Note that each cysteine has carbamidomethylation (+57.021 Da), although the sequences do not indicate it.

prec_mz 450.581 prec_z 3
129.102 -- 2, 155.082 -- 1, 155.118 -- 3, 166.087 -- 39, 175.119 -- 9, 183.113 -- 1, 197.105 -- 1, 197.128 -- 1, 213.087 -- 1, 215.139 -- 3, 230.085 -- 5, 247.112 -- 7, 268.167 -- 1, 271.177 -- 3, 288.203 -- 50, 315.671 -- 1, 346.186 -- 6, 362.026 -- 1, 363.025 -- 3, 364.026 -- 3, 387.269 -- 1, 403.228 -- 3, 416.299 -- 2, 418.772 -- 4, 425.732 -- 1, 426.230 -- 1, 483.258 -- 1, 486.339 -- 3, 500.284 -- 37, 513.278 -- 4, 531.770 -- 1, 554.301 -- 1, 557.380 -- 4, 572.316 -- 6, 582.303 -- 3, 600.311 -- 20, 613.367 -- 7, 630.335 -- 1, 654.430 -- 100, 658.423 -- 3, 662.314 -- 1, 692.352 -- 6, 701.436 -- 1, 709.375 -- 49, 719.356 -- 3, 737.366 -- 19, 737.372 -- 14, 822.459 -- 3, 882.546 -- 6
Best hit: ERLNSHLPDIR
Est. probability: 99%
Not ruled out: none in contention
PTMs: none | Backbone bonds with an ion: 7 of 10 | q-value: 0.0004 | Source protein: Uncharacterized protein LOC113494730 (LOC113494730, A0A7E5VL01) | Taxon: Trichoplusia ni
Fragment assignments: y1 (175.119) | y2-NH3 (271.177) | y2 (288.203) | y3 (403.228) | b7^2 (425.732) | b7^2+i (426.230) | y4-NH3 (483.258) | y4 (500.284) | b4 (513.278) | b9^2 (531.770) | a5 (572.316) | b5-H2O (582.303) | b5 (600.311) | y5 (613.367) | a6 (709.375) | b6-H2O (719.356) | b6 (737.366)

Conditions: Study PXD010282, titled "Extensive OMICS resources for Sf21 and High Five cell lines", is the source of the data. The study covers Spodoptera frugiperda and Trichoplusia ni. Recorded for this sample: strain: High Five; material: cells; extract: tryptic peptides, high pH reversed-phase prefractionated; method: MaxQuant Andromeda peak list, HCD FTMS. Cleaved with trypsin. Fragment peaks have been charge-reduced to 1+ wherever their charge could be determined.